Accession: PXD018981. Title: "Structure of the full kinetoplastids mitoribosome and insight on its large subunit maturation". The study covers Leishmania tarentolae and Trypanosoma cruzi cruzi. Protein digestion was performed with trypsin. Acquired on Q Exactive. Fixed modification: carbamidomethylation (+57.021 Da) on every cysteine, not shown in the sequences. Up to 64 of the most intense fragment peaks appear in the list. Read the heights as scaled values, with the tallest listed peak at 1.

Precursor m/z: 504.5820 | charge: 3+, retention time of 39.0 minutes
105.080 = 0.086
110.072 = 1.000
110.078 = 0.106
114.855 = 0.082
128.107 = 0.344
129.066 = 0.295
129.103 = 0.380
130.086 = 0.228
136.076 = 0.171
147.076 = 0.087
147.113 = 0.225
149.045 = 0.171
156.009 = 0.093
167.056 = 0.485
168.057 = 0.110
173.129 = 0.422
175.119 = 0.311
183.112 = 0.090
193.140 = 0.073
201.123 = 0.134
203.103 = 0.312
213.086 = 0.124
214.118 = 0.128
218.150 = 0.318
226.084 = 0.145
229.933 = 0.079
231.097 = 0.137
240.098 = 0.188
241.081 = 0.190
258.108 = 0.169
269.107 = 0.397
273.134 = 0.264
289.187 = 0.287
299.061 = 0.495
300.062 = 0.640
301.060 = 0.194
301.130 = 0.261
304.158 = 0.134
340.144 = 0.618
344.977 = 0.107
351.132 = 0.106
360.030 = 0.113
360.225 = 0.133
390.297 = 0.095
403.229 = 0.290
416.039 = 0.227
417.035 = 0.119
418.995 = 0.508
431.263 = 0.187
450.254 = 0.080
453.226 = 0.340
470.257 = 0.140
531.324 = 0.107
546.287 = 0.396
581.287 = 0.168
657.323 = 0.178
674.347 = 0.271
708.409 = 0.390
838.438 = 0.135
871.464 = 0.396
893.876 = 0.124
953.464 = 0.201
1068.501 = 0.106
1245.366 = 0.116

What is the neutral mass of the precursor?
From (m/z − 1.00728) × 3 we get 1510.724 Da.

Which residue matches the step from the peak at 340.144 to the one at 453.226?
The two peaks differ by 113.082; this matches leucine or isoleucine (L/I), residue mass 113.084.

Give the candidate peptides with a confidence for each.
1) MHALQEQQDAAAAK [99%]

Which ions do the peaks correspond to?
110.072 immonium H | 340.144 b_3 | 269.107 b_2 | 546.287 y_6 | 129.103 y_1-H2O | 453.226 b_4 | 218.150 y_2 | 289.187 y_3 | 674.347 y_7 | 130.086 y_1-NH3 | 147.113 y_1 | 431.263 y_5 | 657.323 y_7-NH3 | 258.108 internal DAA | 581.287 b_5 | 201.123 y_2-NH3 | 360.225 y_4 | 214.118 internal AAA

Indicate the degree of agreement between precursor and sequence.
Theoretical m/z = 504.5806, thus error = +2.9 ppm.

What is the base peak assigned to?
Ion immonium H is the peak at m/z 110.072: the immonium ion of histidine.

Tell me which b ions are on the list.
b2, b3, b4 and b5.

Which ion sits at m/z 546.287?
m/z 546.287 = y_6; the last 6 residues (DAAAAK), charge 1+.